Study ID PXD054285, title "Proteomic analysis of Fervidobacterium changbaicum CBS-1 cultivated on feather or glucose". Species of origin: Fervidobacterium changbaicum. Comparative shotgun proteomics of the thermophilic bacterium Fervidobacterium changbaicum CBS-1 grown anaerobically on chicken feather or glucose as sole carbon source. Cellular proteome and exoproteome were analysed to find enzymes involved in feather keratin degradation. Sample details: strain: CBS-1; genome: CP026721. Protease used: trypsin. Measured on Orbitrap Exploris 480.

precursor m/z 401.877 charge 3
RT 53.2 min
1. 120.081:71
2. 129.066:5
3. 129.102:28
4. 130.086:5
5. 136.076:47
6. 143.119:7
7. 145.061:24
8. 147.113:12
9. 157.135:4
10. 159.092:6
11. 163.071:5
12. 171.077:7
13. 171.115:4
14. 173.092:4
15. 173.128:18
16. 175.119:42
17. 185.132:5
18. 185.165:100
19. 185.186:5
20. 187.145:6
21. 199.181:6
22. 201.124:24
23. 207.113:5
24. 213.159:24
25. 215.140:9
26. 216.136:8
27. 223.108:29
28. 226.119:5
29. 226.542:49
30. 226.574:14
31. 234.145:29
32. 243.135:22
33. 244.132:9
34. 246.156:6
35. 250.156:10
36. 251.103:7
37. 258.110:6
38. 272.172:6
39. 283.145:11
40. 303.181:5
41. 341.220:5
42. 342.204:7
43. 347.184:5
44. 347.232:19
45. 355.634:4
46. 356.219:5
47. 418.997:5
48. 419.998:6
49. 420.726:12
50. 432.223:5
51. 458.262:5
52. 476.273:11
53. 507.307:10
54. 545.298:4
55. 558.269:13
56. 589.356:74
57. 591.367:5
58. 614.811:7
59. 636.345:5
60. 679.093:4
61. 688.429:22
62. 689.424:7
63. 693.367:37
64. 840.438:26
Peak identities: 120.081 is imm. F; 136.076 is imm. Y; 173.128 is a2; 175.119 is y1; 201.124 is b2; 347.184 is y6++; 420.726 is y7++; 507.307 is y4; 636.345 is y5; 693.367 is y6; 840.438 is y7
ID: LSYFGEFGKR
Probability correct: 99%
Elemental formula: C57H82N14O15 | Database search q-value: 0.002 | Protein's organism: Fervidobacterium changbaicum | Peptide ends: one end was not made by the enzyme